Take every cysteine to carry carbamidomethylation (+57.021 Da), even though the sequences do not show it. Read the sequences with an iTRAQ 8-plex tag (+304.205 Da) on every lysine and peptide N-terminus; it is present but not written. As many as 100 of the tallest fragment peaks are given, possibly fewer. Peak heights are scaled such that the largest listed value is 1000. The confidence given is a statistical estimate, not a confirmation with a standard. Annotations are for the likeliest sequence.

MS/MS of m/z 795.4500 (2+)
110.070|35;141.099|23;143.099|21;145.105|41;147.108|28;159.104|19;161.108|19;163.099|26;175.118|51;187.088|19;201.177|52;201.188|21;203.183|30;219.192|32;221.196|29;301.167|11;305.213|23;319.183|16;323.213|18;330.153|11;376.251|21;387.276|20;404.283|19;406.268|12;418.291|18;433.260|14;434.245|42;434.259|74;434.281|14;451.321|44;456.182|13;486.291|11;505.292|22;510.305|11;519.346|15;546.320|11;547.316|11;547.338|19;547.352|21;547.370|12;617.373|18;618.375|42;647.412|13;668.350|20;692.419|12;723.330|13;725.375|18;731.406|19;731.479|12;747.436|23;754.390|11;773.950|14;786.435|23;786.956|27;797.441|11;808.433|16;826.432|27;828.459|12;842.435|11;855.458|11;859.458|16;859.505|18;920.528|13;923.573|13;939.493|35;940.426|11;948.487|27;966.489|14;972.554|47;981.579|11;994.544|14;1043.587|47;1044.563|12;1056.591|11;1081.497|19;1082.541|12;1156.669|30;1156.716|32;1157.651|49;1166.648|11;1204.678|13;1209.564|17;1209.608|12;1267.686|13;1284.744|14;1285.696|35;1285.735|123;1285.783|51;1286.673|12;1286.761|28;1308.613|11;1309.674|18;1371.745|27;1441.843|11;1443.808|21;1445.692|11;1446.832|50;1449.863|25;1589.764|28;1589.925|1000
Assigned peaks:
175.118  y1+
387.276  y3+
617.373  y5+
731.406  y6+
859.458  y7+
972.554  y8+
1043.587  y9+
1156.669  y10+
434.259  b1+
547.338  b2+
618.375  b3+
859.505  b5+
842.435  y7-NH3+
1056.591  b7-H2O+
1285.696  b9-NH3+
406.268  a1+
519.346  a2+
786.956  parent-NH3++
1589.925  parent+
305.213  intact tag
ID: ELAIQNTEVLR
Confidence: 99%
Calculated mass: 1588.9091 Da
Stretches of unproven order: T7-E8, V9-L10

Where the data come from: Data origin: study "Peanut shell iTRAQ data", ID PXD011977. Source organism: Arachis hypogaea. Sample details: run type: fraction series; material: shell; extract: high-pH reversed-phase peptide fraction; itraq channels: mixed treatment conditions. The enzyme used for digestion was trypsin. Measurements were performed with TripleTOF 5600 as the instrument.